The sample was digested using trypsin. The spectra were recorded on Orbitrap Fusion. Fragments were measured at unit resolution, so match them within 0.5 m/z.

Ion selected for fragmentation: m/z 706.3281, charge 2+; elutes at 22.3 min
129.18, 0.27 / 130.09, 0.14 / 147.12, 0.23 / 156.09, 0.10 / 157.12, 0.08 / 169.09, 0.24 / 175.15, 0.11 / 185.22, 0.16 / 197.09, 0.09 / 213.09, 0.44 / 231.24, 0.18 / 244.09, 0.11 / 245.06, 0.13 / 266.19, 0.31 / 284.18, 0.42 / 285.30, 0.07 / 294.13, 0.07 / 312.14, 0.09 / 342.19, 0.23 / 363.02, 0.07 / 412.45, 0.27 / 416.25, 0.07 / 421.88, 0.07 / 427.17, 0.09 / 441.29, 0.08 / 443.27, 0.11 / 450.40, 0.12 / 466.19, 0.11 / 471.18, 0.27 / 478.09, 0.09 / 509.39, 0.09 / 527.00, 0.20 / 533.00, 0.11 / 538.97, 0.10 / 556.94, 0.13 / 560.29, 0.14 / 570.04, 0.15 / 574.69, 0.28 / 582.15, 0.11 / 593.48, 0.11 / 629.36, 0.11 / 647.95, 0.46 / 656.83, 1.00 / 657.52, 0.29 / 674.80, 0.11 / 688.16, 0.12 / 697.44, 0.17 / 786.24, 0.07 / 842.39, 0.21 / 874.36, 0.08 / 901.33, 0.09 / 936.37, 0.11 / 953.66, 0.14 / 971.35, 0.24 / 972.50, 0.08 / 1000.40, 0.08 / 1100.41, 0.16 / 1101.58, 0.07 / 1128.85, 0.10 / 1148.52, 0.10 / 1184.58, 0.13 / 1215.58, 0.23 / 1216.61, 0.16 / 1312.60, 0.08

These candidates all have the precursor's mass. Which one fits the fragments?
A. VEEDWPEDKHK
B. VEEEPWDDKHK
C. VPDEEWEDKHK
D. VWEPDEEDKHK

Answer: C
Counting the matched b and y ions gives 8 for A, 8 for B, 17 for C and 9 for D.

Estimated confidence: near certain, 99%
Peaks accounted for:
- 129.18: y1-H2O
- 147.12: y1
- 169.09: a2
- 197.09: b2
- 266.19: y2-H2O
- 284.18: y2 or a3
- 294.13: b3-H2O
- 312.14: b3
- 412.45: y3
- 421.88: y6²⁺
- 441.29: b4
- 570.04: b5
- 647.95: y10-H2O²⁺
- 656.83: y10²⁺
- 697.44: precursor-H2O²⁺
- 842.39: y6
- 971.35: y7
- 972.50: y7 iso1
- 1000.40: b8
- 1100.41: y8
- 1101.58: y8 iso1
- 1215.58: y9
- 1216.61: y9 iso1
- 1312.60: y10